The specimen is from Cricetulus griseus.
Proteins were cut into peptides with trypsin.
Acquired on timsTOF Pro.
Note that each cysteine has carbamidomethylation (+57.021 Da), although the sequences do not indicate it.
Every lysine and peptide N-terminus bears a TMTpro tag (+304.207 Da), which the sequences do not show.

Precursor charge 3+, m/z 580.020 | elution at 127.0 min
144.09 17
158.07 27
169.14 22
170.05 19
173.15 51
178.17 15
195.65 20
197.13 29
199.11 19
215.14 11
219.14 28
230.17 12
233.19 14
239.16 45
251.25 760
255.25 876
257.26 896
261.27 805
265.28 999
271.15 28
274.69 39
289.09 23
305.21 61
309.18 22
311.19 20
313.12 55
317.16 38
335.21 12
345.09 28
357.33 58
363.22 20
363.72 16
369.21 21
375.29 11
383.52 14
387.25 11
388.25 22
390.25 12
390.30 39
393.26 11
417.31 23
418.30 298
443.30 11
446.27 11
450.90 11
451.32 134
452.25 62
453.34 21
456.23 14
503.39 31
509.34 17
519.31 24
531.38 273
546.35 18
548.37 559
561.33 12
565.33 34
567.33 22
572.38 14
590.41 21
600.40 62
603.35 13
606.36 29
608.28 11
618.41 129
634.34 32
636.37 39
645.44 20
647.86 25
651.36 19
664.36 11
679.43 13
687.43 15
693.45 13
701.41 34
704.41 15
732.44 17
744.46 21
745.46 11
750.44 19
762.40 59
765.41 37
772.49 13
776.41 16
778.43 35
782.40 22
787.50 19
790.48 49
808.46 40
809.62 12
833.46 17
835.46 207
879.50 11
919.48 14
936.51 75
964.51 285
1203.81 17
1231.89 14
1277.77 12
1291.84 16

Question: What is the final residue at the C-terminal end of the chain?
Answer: Lysine [K].

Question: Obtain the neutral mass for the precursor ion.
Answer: In daltons, 1737.038, from (m/z − 1.00728) × 3.

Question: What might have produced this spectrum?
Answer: ILSCGELIPK [almost certain, 99%]

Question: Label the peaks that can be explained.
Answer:
274.69,y2^2+
305.21,intact tag
390.30,a1
418.30,b1
451.32,y1
503.39,a2
531.38,b2
548.37,y2
590.41,a3
600.40,b3-H2O
618.41,b3
778.43,b4
835.46,b5
936.51,a6
964.51,b6